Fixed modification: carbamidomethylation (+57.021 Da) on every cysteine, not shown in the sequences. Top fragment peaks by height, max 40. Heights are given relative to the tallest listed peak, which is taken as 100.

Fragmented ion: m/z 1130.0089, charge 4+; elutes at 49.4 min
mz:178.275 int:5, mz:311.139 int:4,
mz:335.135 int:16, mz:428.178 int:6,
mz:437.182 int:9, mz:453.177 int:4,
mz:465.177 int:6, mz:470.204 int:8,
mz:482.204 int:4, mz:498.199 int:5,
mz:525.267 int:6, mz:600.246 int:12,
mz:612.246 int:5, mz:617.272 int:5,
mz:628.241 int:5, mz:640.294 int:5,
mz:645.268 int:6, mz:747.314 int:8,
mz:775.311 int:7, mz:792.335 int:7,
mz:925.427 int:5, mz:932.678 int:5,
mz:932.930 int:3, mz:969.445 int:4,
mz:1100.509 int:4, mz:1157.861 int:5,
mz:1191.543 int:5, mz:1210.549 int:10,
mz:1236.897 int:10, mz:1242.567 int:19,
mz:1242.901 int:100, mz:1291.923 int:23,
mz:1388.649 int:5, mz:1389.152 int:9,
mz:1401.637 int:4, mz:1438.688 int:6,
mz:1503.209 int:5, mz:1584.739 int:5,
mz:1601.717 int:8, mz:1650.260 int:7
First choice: YGNYFFPGTGDMYEVGAESGRYYCLNVPLRDGIDDQSYK (low)
Precursor neutral mass: 4516.006 Da
What each peak is: 335.135 (b3+) | 428.178 (int. PGTGD) | 437.182 (int. YCL) | 470.204 (a4+) | 482.204 (int. GNYF) | 498.199 (b4+) | 525.267 (y4+) | 600.246 (int. YYCL) | 617.272 (a5+) | 628.241 (b5-NH3+) | 640.294 (y5+) | 645.268 (b5+) | 775.311 (b6-NH3+) | 792.335 (b6+) | 925.427 (y8+) | 1242.567 (y33+++) | 1388.649 (y24++) | 1389.152 (y24++ 13C)

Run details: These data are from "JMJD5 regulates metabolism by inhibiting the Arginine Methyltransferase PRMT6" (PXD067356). Species listed for the study: Homo sapiens and Mus musculus. Sample details: genotype: JMJD5 catalytically dead mutant. The sample was digested using trypsin. Spectra were recorded on Orbitrap Fusion Lumos using HCD fragmentation.